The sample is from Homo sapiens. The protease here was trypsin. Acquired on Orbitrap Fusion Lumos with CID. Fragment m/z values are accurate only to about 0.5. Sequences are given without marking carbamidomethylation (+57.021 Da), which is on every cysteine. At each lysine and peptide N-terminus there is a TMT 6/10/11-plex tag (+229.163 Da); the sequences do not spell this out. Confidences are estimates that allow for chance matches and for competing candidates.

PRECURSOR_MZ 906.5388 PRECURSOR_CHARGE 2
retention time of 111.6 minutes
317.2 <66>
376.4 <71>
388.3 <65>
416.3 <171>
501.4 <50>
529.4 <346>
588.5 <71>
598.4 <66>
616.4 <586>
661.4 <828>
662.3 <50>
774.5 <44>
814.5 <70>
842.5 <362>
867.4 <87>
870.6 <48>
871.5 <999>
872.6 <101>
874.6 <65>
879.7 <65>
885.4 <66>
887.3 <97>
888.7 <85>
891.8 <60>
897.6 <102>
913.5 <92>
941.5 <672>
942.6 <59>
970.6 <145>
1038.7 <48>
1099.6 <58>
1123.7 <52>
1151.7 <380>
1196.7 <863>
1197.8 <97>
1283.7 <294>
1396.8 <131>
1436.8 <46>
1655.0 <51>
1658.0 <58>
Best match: SVLSPEVPLPGMK - confident
Modified residues: only the fixed ones | Chemical formula: C77[13C]8H144N16[15N]2O22S | Theoretical neutral mass: 1811.0632 Da | Precursor mass error: -0.1 ppm | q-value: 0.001 | Source protein: Dedicator of cytokinesis protein 7 (DOCK7, Q96N67) | Protein positions: 699-711 | Organism: Homo sapiens | Observed mass: 1811.063 Da | Peptide ends: one end was not made by the enzyme
Peak identities:
871.5 → y6
1196.7 → y9
661.4 → y4
941.5 → b7
616.4 → b4
1151.7 → b9
842.5 → b6
529.4 → b3
1283.7 → y10
416.3 → b2
970.6 → y7
1396.8 → y11
897.6 → precursor-H2O++
872.6 → y6 M+1
1197.8 → y9 M+1
913.5 → a7
376.4 → y1
588.5 → a4
814.5 → a6
317.2 → b1
598.4 → b4-H2O
388.3 → a2
942.6 → b7 M+1
1099.6 → y8
1123.7 → a9
501.4 → a3
662.3 → y4 M+1
1038.7 → b8
1436.8 → b12
774.5 → y5